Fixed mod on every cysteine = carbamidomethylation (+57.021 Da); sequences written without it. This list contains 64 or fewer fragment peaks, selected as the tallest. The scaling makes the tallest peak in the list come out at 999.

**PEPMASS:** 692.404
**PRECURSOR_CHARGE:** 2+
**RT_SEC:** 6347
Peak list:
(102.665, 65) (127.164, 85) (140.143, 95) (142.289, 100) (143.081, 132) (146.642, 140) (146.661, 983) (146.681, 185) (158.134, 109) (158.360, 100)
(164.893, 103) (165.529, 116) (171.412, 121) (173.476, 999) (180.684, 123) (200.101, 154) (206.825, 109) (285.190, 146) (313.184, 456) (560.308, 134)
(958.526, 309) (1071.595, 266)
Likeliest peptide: (+43.01)-VGILGLDLWQVK 0.40; another sequence or form 0.60
Measured neutral mass: 1382.793 Da
Interpreted peaks: y4 at 560.308, y8 at 958.526, b1 at 143.081, b2 at 200.101, b3 at 313.184, a3 at 285.190

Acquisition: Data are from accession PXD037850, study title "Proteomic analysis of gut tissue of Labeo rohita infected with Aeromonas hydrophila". Taxonomy: Labeo rohita. Conditions of this sample: material: intestine tissue; treatment: vehicle (PBS injection); time: 48 hours post infection. Digestion enzyme: trypsin. For these measurements the instrument was Orbitrap Fusion and fragmentation was done by HCD.